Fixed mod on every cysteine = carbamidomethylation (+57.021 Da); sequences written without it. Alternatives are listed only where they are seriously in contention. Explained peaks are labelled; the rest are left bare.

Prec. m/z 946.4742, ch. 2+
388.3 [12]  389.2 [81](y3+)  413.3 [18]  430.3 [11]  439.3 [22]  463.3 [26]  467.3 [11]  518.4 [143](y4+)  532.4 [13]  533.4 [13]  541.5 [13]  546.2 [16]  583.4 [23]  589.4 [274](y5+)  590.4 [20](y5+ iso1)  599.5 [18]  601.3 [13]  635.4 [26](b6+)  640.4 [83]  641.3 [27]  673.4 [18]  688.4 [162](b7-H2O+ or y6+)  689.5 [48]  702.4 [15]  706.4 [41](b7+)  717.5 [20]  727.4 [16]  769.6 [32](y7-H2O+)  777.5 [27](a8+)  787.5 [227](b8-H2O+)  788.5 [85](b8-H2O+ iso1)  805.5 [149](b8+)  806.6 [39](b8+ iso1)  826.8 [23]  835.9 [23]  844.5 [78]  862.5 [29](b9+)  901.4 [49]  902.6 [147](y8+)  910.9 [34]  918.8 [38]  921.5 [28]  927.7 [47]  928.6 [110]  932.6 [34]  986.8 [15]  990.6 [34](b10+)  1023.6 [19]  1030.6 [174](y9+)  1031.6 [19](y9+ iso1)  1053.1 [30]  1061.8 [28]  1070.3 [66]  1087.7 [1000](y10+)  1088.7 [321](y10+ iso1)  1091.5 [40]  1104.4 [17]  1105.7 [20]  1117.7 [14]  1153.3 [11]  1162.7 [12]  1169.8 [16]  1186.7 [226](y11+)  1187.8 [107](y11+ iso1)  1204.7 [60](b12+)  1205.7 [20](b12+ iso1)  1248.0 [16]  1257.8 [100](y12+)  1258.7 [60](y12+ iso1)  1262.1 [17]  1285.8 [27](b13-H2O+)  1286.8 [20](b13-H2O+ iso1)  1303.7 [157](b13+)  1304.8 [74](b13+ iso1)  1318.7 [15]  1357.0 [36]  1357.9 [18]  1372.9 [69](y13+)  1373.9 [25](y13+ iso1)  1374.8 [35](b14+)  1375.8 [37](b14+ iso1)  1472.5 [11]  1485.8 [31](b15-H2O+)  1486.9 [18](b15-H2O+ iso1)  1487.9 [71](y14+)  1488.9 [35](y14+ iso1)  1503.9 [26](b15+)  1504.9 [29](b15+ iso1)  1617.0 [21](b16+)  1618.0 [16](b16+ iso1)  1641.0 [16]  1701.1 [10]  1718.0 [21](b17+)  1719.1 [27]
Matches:
1. GFSIDDAVGQDVVAELTR	near certain, 99%
Modifications: none
Formula: C81H130N22O30
Calculated mass: 1890.9323 Da
Mass error: +0.8 ppm
Bond coverage: 13 of 17
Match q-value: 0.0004
Precursor neutral mass: 1890.934 Da
Order not fixed by the main ion series: G1-I4, D11-V12

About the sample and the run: Derived from Populus tremula x Populus alba. The study asks whether poplar LYM2 paralogs and PcLYM2-2 splice variants are made as proteins and bind chitin. Leaf protein extracts of soil-grown grey poplar were enriched on chitin magnetic beads, and the pull-downs were separated by SDS-PAGE, digested in-gel and analysed by LC-MS/MS; there is no control group. Sample conditions: strain: INRA 717-1B4; material: leaf; extract: chitin bead affinity pull-down, SDS-PAGE gel slice in-gel tryptic digest. Protein digestion was performed with trypsin. Acquired on LTQ Orbitrap Velos. The fragment scans are low resolution (about ±0.5 m/z).